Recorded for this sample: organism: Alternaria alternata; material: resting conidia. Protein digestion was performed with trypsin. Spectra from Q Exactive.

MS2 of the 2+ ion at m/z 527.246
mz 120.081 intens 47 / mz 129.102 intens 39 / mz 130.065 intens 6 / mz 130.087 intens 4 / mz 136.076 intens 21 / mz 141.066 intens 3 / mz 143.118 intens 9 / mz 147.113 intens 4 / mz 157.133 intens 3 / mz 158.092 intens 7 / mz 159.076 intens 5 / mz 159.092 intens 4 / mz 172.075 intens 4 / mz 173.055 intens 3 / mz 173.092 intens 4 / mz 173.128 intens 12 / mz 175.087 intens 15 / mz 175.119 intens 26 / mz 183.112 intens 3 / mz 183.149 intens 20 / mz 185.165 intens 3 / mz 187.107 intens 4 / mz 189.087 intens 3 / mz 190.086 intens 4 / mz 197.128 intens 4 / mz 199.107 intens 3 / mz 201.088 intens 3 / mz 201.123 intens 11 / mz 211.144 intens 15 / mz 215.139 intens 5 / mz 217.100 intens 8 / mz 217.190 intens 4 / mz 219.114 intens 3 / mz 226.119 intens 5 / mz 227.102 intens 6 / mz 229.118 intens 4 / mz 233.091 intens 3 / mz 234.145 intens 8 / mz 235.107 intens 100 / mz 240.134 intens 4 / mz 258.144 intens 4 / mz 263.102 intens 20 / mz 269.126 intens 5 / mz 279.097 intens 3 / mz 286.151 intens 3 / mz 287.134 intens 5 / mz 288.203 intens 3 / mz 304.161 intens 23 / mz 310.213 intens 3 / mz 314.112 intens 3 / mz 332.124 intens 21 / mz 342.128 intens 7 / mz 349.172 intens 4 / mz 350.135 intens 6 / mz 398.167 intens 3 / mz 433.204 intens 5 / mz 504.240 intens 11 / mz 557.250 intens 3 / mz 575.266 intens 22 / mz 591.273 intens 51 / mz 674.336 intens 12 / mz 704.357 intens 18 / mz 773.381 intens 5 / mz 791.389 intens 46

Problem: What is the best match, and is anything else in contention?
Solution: DFSLSAEER
Estimated confidence: confident, 99%

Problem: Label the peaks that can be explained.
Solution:
120.08 imm. F
141.07 SA-H2O internal
158.09 y1-NH3
159.08 SA internal
173.09 AE-CO internal
173.13 SL-CO internal
175.12 y1
183.11 SL-H2O internal
201.09 AE internal
201.12 SL internal
235.11 a2
263.10 b2
286.15 y2-H2O
287.13 y2-NH3
304.16 y2
332.12 b3-H2O
350.14 b3
433.20 y3
504.24 y4
591.27 y5
704.36 y6
773.38 y7-H2O
791.39 y7

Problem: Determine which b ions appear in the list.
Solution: b2 and b3.

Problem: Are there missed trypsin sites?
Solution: None present.

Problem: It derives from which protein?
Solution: Profilin (AA0117_g692, A0A177DVN9, Alternaria alternata), residues 36 to 44.

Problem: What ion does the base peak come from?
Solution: Identity of m/z 235.107: a2 - the first 2 residues (DF), charge 1+, minus CO.